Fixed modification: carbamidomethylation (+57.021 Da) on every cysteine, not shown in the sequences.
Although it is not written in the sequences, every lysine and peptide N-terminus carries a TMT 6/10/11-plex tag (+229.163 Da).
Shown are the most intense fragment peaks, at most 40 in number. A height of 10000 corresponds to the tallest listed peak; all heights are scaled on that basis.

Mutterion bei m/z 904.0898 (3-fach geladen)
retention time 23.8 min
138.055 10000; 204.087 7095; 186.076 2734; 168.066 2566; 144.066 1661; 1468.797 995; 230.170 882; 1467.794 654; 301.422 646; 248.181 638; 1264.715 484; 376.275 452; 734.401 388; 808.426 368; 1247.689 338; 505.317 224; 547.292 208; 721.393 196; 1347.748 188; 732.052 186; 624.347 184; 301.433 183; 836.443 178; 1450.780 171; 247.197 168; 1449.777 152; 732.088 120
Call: NISSEEK carrying about 1445 Da of N-glycan of unsettled composition, taking the precursor as the M+1 isotope peak
Certainty: fairly confident
Precursor neutral mass: 2709.248 Da
Fragment annotation:
138.055 10000 HexNAc fragment oxonium; 204.087 7095 HexNAc oxonium; 186.076 2734 HexNAc-H2O oxonium; 168.066 2566 HexNAc-2H2O oxonium; 144.066 1661 HexNAc fragment oxonium; 1468.797 995 Y1 isotope; 230.170 882 tag ion; 1467.794 654 Y1; 301.422 646 unassigned; 248.181 638 unassigned; 1264.715 484 Y0; 376.275 452 y1; 734.401 388 Y1^2+; 808.426 368 y5; 1247.689 338 unassigned; 505.317 224 y2; 547.292 208 unassigned; 721.393 196 y4; 1347.748 188 unassigned; 732.052 186 unassigned; 624.347 184 unassigned; 301.433 183 unassigned; 836.443 178 unassigned; 1450.780 171 unassigned; 247.197 168 unassigned; 1449.777 152 unassigned; 732.088 120 unassigned

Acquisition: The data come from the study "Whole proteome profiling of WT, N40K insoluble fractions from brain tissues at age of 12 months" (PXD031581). The sample is from Mus musculus. The sample: run type: fraction series; material: hippocampus; time: 12 months of age; extract: RIPA-insoluble fraction (8 M urea, 2% SDS); tmt mix: wild type and N40K transgenic; fraction: 28. Cleavage enzyme: trypsin. MS/MS on Q Exactive HF, fragmentation by HCD.